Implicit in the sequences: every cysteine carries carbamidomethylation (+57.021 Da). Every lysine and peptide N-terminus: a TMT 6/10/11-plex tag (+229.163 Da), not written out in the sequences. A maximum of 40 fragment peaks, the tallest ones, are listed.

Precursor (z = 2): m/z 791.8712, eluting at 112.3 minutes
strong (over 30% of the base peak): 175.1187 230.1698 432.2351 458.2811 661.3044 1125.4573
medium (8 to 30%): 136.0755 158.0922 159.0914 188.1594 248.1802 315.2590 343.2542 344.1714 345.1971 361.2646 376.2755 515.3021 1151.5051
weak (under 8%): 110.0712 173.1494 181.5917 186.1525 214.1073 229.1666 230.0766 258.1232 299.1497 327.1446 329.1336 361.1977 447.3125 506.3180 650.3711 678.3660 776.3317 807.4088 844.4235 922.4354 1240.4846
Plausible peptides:
1. LN[Deamidated]GYEDGGDAWR, probability 99%
Mods: deamidation on N2 | Formula: C66[13C]4H100N17[15N]O24 | Error: +1.0 ppm | Matched intensity: 79% | Bonds covered: 9 of 11 | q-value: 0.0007 | Observed mass: 1581.728 Da | Order not fixed by the main ion series: G7-D9
Assigned peaks:
175.12 → y1
361.20 → y2
432.24 → y3
661.30 → y6
776.33 → y7
1125.46 → y10
1240.48 → y11
343.25 → b1
458.28 → b2
515.30 → b3
678.37 → b4
807.41 → b5
922.44 → b6
1151.51 → b9
158.09 → y1-NH3
344.17 → y2-NH3
315.26 → a1
650.37 → a4
230.08 → internal DGG
258.12 → internal AW
136.08 → Y immonium
159.09 → W immonium
230.17 → tag ion

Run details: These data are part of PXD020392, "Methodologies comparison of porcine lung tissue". Sample organism: Sus scrofa domesticus. Conditions of this sample: material: lung tissue; tmt mix: control and hydrogen sulfide inhalation lung samples; fraction: fraction 4. Digestion protease: trypsin. Instrument: Orbitrap Fusion Lumos; fragmentation: HCD.